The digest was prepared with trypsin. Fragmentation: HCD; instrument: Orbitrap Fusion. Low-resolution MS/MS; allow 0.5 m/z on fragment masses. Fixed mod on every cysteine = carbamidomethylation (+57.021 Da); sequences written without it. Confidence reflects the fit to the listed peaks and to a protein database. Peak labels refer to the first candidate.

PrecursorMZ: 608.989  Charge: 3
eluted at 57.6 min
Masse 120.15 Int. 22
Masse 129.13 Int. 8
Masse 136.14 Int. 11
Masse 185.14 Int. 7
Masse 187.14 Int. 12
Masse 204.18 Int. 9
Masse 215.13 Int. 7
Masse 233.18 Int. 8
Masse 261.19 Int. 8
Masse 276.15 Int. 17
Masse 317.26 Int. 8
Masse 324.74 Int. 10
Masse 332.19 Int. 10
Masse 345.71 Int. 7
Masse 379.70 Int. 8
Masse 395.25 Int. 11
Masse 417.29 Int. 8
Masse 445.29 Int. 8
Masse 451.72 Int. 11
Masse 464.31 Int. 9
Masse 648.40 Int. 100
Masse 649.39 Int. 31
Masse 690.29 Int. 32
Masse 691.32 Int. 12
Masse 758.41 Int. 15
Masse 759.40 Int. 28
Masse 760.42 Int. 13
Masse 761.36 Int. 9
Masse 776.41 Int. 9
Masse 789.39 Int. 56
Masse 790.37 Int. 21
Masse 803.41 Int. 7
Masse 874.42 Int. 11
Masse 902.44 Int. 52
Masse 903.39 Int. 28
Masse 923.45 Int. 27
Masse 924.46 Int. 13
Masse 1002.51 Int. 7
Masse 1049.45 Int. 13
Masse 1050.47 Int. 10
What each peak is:
- y2 +GK, 204.18
- y3 +I, 317.26
- y4 +F, 464.31
- y6 +PS, 648.40
- y6++, 324.74
- y7 +Q, 776.41
- y8 +F, 923.45
- b5, 690.29
- b5++, 345.71
- b6 +V, 789.39
- b6++, 395.25
- b7 +L, 902.44
- b7++, 451.72
- b8 +F, 1049.45
- y1-H2O, 129.13
- y2-NH3, 187.14
- y7-H2O, 758.41
- y7-NH3, 759.40
- y7-H2O++, 379.70
- a2 or y5++, 276.15
- immonium F, 120.15
- y6 iso1, 649.39
- b5 iso1, 691.32
- y7-NH3 iso1, 760.42
- b6 iso1, 790.37
- b7 iso1, 903.39
- y8 iso1, 924.46
- b8 iso1, 1050.47
Best match: FRCPEVLFQPSFIGK (0.99)
PTMs: only the fixed ones
Residues the ladder does not order: F1-E5, P10-S11, G14-K15